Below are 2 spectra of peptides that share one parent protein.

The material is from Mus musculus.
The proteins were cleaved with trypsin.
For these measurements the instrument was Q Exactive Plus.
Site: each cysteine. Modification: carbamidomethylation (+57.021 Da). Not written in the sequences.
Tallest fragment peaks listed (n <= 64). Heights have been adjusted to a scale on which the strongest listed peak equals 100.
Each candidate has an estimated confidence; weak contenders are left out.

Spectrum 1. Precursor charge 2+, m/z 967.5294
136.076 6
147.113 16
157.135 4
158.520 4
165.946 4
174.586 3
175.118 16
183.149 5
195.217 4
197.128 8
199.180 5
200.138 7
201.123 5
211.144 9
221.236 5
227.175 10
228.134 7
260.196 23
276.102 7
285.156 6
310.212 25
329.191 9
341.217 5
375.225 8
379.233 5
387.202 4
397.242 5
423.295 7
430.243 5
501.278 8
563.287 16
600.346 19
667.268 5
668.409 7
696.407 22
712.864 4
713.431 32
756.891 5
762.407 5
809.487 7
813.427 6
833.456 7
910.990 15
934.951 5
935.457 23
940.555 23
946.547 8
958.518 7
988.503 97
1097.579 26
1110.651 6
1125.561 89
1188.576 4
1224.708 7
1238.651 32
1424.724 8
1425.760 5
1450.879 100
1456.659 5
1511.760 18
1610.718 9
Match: IPVLSWIHPESQATVTR 99%
Marked peaks:
* 175.118 = y1
* 183.149 = a2
* 197.128 = internal PV
* 201.123 = internal LS
* 211.144 = b2
* 310.212 = b3
* 387.202 = internal LSW
* 397.242 = internal PVLS
* 423.295 = b4
* 563.287 = y10++
* 668.409 = a6
* 696.407 = b6
* 712.864 = y12++
* 762.407 = y7
* 809.487 = b7
* 910.990 = y16++
* 946.547 = b8
* 958.518 = prec-H2O++
* 988.503 = y9
* 1125.561 = y10
* 1238.651 = y11
* 1424.724 = y12
* 1511.760 = y13

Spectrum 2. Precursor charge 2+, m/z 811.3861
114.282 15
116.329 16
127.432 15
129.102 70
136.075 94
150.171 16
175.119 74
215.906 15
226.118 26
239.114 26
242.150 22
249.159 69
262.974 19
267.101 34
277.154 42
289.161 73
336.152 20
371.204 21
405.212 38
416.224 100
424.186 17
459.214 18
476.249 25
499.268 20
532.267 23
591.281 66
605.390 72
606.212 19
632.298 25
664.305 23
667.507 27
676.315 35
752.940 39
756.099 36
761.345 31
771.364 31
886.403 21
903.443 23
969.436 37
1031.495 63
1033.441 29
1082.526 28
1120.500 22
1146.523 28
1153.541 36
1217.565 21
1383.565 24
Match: YLQAIM[Oxidation]DSNAQSHK 99%
Marked peaks:
* 129.102 = y1-H2O
* 136.075 = immonium Y
* 249.159 = a2
* 277.154 = b2
* 371.204 = y3
* 405.212 = b3
* 476.249 = b4
* 499.268 = y4
* 664.305 = y12-H2O++
* 771.364 = y7
* 886.403 = y8
* 969.436 = y9-CH4SO
* 1033.441 = y9
* 1082.526 = y10-CH4SO
* 1146.523 = y10
* 1217.565 = y11

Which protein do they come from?
Phosphatidylinositol-3,5-bisphosphate 3-phosphatase MTMR2 (Mtmr2, Q9Z2D1).

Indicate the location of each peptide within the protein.
IPVLSWIHPESQATVTR (267-283), YLQAIMDSNAQSHK (302-315).

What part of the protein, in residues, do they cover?
5% of the protein: 31 of 643 residues.